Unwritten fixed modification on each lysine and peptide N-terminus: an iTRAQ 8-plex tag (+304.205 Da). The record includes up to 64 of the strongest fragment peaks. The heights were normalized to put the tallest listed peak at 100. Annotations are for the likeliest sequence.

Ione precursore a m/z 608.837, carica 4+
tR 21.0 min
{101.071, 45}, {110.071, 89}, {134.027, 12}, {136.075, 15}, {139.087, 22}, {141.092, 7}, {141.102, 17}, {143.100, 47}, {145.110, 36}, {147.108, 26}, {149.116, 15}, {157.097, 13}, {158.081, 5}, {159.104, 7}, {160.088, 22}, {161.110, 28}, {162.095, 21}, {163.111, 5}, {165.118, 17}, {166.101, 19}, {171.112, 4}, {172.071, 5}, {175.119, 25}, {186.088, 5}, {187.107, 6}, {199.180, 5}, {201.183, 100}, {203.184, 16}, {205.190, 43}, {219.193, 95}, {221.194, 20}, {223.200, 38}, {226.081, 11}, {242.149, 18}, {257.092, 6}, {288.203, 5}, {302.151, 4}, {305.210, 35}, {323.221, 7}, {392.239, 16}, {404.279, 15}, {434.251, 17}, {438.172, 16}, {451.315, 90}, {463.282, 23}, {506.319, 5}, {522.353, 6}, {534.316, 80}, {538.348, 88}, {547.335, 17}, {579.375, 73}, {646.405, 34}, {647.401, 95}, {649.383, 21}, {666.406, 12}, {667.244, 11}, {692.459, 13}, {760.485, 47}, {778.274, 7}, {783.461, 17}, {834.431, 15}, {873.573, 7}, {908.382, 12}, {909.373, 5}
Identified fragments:
b4	647.401
y1	451.315
Imm-H	110.071
y2	538.348
b3	534.316
b5	760.485
Imm-Q	101.071
intact tag	305.210
b2	463.282
y3-NH3	649.383
b1	392.239
int(DHNA)	438.172
b13(2+)	834.431
y3	666.406
b6	873.573
a3	506.319
Candidate peptides:
* SAALLLQNDHNADVQSK (near certain)
PTMs: only the fixed ones
Elemental formula: C90[13C]14H174N30[15N]2O34
Theoretical neutral mass: 2431.3281 Da
Share of listed intensity explained: 41%
Precursor neutral mass: 2431.319 Da
Order taken from the database: Q7-D13

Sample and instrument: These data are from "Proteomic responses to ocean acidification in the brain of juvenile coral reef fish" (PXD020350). The sample material stems from Acanthochromis polyacanthus. Digested with trypsin. Spectrometer: Q Exactive HF.